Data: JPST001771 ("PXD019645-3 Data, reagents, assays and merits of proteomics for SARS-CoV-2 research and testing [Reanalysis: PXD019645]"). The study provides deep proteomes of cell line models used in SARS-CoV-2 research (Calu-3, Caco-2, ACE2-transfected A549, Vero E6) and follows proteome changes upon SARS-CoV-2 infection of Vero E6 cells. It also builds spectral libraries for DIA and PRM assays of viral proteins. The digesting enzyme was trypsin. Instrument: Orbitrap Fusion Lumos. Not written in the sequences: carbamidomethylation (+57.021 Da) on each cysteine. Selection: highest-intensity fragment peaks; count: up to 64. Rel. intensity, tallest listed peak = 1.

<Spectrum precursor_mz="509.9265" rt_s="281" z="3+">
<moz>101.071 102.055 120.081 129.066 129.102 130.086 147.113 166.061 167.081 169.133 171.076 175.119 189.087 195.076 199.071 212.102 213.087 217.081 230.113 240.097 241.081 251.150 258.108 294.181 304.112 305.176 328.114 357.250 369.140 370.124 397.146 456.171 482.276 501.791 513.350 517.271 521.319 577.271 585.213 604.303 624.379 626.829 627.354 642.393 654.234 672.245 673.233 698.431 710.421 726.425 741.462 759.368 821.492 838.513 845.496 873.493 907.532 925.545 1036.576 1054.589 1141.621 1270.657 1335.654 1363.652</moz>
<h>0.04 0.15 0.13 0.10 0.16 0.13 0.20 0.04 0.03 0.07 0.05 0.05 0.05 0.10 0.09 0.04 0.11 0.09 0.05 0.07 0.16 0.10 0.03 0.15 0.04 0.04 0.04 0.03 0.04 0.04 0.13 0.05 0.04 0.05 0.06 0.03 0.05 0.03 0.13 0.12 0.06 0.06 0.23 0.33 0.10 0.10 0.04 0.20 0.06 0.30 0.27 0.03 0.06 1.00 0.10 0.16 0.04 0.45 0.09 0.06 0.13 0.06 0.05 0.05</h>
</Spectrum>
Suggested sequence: QEESESPVERPLK (firm, 99%)
Mods: none
Molecular formula: C64H106N18O25
Precursor error: +0.0 ppm
Explained intensity: 62%
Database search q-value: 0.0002
Observed mass: 1526.758 Da
Order not fixed by the main ion series: Q1-E2, P11-L12
Peak annotations: y1 (147.113), y3 (357.250), y4 (513.350), y5 (642.393), y6 (741.462), y7 (838.513), y8 (925.545), y9 (1054.589), y10 (1141.621), y11 (1270.657), b2 (258.108), y1-H2O (129.102), y1-NH3 (130.086), y5-H2O (624.379), y7-NH3 (821.492), y8-H2O (907.532), y9-H2O (1036.576), y11-H2O²⁺ (626.829), b2-H2O (240.097), b2-NH3 (241.081), b3-H2O (369.140), b3-NH3 (370.124), b4-H2O (456.171), b5-H2O (585.213), b6-H2O (672.245), b6-NH3 (673.233), b12-H2O (1363.652), a1 (101.071), a2 (230.113), internal ES-CO (189.087), internal ES-H2O (199.071), internal ES (217.081), internal SES (304.112), imm E (102.055)